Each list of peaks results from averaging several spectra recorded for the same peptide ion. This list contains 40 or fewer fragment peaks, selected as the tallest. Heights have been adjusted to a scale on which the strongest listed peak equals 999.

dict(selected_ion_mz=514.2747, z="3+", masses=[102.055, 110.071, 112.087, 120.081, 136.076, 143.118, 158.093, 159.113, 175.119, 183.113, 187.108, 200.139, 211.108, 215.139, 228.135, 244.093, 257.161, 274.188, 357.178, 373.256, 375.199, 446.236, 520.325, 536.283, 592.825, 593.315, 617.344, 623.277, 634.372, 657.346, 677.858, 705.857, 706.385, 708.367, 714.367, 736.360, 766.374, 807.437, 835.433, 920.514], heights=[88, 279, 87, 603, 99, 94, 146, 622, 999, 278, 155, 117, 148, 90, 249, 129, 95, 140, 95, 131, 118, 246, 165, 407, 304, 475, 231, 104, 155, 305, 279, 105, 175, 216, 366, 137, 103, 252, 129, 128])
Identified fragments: y1 at 175.12 | y2 at 274.19 | y3 at 373.26 | y4 at 520.33 | y5 at 634.37 | y12^2 at 657.35 | y13^2 at 714.37 | b2 at 228.14 | y1-17 at 158.09 | y2-17 at 257.16 | y5-17 at 617.34 | y13-17^2 at 705.86 | b2-17 at 211.11 | a2 at 200.14 | int INF at 375.20 | Imm-R-17 at 112.09 | Imm-F at 120.08
Peptide call: LNELGASSINFVVR plus a sodium ion in place of a proton (+21.982 Da), site not determined (prob. 99%)
Source protein: Small-conductance mechanosensitive channel (mscS, P0C0S1) | Taxon: Escherichia coli

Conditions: The sample was sourced from Escherichia coli. Ion dissociation was performed by HCD.